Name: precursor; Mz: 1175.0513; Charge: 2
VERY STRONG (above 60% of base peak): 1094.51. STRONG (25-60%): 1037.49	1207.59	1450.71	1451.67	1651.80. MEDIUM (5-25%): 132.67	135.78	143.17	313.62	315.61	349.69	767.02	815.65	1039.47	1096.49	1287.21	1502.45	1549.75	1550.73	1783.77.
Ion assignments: y10 at 1094.51, y11 at 1207.59, y9 at 1037.49, y14 at 1549.75
Matches:
1) DGPVAQMTVQDLGPNYANMTAR (0.60)
Measured neutral mass: 2348.088 Da

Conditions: The study's record names Spodoptera frugiperda and Trichoplusia ni. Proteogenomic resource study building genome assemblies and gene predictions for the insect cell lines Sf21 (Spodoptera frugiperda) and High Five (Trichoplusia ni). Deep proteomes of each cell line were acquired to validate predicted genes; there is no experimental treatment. The sample: strain: High Five; material: cells; extract: tryptic peptides, high pH reversed-phase prefractionated; method: MaxQuant Andromeda peak list, HCD FTMS. The digesting enzyme was trypsin. The software merged each recognised isotope cluster into one peak at charge 1.